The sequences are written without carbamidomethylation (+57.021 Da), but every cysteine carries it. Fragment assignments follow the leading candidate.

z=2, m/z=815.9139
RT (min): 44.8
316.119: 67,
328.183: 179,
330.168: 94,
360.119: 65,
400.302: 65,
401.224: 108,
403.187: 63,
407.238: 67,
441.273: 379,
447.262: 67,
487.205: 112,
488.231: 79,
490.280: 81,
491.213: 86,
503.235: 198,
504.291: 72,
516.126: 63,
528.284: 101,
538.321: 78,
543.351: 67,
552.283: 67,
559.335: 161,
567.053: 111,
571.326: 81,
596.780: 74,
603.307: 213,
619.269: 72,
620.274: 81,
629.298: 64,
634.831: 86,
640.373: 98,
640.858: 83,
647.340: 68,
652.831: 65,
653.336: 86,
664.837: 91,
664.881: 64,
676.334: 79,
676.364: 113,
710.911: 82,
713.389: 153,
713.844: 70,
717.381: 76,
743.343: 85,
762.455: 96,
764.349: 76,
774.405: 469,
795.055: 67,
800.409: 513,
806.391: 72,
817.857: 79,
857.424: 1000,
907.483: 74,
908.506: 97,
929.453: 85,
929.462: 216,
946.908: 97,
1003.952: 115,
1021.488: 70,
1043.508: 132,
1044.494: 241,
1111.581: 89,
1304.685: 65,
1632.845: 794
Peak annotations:
328.183 b(3)
441.273 b(4)
491.213 internal DLFD
503.235 y(4)
774.405 b(7)
800.409 y(7)
857.424 y(8)
1043.508 y(10)
Top hit: LVDLFDAGPTVACPR (strong)
Modified residues: only the fixed ones; Chemical formula: C72H115N19O22S; Monoisotopic mass: 1629.8185 Da; Intensity explained: 34%; Backbone bonds with an ion: 6 of 14; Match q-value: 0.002; Protein: Arginine N-succinyltransferase, beta chain (CCNA_01678, A0A0H3CA03); Organism: Caulobacter vibrioides; Cleavage: one end was not made by the enzyme

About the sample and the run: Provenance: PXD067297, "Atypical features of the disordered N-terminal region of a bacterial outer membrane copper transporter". The sample derives from Caulobacter vibrioides NA1000. Experimental condition: strain: NA1000; medium: PYE. The protein sample was treated with trypsin for digestion. The instrument was timsTOF Pro.